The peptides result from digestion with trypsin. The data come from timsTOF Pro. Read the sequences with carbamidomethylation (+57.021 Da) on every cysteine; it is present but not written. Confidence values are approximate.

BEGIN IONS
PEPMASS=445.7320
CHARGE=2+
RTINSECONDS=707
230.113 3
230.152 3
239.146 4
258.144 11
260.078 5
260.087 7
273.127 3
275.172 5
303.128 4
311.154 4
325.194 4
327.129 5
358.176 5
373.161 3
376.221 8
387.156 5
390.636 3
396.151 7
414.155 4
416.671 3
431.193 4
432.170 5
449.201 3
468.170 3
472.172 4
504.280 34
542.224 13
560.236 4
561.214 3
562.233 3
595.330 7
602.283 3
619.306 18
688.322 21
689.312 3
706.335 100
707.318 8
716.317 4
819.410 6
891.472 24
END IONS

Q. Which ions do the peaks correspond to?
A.
230.113	TQ internal
258.144	y2-NH3+
260.087	SDG internal
275.172	y2+
358.176	GATQ internal
376.221	y3+
504.280	y5+
602.283	y6-NH3+
619.306	y6+
688.322	y7-H2O+
689.312	y7-NH3+
706.335	y7+
819.410	y8+

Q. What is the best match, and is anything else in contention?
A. AISDGATQK, near certain

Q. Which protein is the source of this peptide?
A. Glucose / sorbosone dehydrogenase (CCNA_01575, A0A0H3C7S1), residues 303 to 311.